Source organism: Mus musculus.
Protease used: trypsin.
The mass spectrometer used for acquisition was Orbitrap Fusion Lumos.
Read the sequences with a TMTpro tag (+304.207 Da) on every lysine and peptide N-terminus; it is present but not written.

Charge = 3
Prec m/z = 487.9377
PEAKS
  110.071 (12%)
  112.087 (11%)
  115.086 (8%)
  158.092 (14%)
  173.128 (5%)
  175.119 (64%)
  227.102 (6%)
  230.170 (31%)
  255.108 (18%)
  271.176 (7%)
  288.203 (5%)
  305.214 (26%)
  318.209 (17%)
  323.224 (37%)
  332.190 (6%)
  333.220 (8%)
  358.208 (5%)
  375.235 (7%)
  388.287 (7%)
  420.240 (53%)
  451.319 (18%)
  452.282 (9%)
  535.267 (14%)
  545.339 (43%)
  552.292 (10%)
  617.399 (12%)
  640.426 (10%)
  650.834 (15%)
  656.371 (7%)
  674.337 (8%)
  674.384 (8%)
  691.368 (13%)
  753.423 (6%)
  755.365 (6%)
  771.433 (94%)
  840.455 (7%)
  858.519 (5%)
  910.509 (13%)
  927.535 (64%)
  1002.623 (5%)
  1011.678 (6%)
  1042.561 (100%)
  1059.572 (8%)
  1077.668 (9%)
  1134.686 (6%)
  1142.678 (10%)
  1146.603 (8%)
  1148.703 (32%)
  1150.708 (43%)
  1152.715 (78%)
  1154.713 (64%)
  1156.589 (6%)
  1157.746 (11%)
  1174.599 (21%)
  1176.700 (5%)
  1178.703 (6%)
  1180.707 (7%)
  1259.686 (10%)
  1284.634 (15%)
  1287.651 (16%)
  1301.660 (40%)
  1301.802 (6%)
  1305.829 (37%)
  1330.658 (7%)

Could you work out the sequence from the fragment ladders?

Precursor record: m/z 487.9377 | charge 3+ | neutral mass 1460.791 Da.

Here is the y series, read from the C-terminus and starting from water plus a proton (19.018):
y1 175.119: +156.101 = R
y2 288.203: +113.084 = L/I
y3 375.235: +87.032 = S
y5 545.339: +170.104 = a mass that would fit A + V, or G + L/I
y6 674.384: +129.045 = E
y7 771.433: +97.049 = P
y8 927.535: +156.102 = R
y9 1042.561: +115.026 = D
Delta (MH+ - last y): 419.24 = D with the terminal +304.21

For the b series, read from the N-terminus and start from a proton (1.007):
b1 420.240: +419.233 = D with the terminal +304.21
b2 535.267: +115.027 = D
b3 691.368: +156.101 = R
b ion 1174.599: +483.231 = residues left unassigned
Delta (MH+ - H2O - last b): 269.19 = a mass that would fit L/I + R

Putting the steps together: DDRPE<170.104>SLR. This is not a full sequence. L stands for leucine or isoleucine, which have the same mass.

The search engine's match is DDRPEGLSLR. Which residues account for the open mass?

GL weighs 170.106, for the gap of 170.104.
Total: 1460.791 Da calculated, 1460.791 Da from the precursor.

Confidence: 99%
Peak assignments:
112.087: imm R-NH3
158.092: y1-NH3
175.119: y1
227.102: int(PE)
271.176: y2-NH3
288.203: y2
305.214: cleaved tag
358.208: y3-NH3
375.235: y3
420.240: b1
535.267: b2
545.339: y5
656.371: y6-H2O
674.337: b3-NH3
674.384: y6
691.368: b3
753.423: y7-H2O
771.433: y7
910.509: y8-NH3
927.535: y8
1042.561: y9
1146.603: a8
1156.589: b8-H2O
1174.599: b8